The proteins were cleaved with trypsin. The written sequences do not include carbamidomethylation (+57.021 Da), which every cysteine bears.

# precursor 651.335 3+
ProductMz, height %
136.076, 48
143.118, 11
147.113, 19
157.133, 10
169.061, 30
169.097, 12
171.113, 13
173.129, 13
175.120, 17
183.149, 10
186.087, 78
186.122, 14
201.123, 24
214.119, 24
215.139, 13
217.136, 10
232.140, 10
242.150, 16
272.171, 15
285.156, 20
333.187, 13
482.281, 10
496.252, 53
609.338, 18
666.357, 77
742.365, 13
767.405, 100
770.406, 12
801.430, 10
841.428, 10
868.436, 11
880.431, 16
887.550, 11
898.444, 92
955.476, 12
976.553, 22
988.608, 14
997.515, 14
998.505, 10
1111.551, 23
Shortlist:
  GQVSELGAVNVMTGIYTGR | 99%
PTMs: none
Elemental formula: C83H138N24O28S
Calculated monoisotopic mass: 1950.9833 Da
Share of listed intensity explained: 76%
Neutral mass: 1950.983 Da
Labelled peaks: 136.076 Imm-Y | 143.118 int(LG-CO) | 169.061 b2-NH3+ | 171.113 int(LG) | 175.120 y1+ | 186.087 b2+ | 186.122 int(VN-CO) | 214.119 int(VN) | 232.140 y2+ | 242.150 int(LGA) | 285.156 b3+ | 333.187 y3+ | 496.252 y4+ | 609.338 y5+ | 666.357 y6+ | 742.365 b8+ | 767.405 y7+ | 841.428 b9+ | 880.431 y8-H2O+ | 898.444 y8+ | 955.476 b10+ | 997.515 y9+ | 1111.551 y10+